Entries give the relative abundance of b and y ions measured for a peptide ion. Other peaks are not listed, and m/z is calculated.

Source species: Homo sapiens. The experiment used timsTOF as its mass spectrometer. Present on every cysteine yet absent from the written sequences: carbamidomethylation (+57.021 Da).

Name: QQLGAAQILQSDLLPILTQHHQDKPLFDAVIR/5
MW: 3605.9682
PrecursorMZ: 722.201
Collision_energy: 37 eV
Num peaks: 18
370.208 31 b3
458.309 20 y4
498.267 40 b5
569.304 100 b6
573.336 36 y5
651.364 79 y11++
697.363 49 b7
720.404 37 y6
810.447 43 b8
833.488 42 y7
923.531 21 b9
930.541 41 y8
959.518 50 y16++
1016.060 78 y17++
1064.587 44 y18++
1121.129 48 y19++
1301.721 34 y11
1576.869 25 b15

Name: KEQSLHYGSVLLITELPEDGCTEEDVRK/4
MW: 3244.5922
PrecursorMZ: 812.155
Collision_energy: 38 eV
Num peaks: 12
565.285 88 b10++
678.370 81 b12++
717.812 80 y12++
734.912 78 b13++
774.354 100 y13++
838.875 81 y14++
876.442 33 y7
945.941 96 y16++
1002.483 81 y17++
1036.473 32 y8
1077.060 76 b19++
1434.617 68 y12

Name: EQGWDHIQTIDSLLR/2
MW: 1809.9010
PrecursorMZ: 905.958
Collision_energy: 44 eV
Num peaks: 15
175.119 100 y1
288.203 65 y2
315.130 43 b3
488.319 59 y4
616.236 83 b5
716.430 88 y6
753.295 20 b6
817.478 39 y7
866.379 68 b7
945.536 28 y8
994.438 71 b8
1058.620 75 y9
1095.485 39 b9
1195.679 57 y10
1323.596 35 b11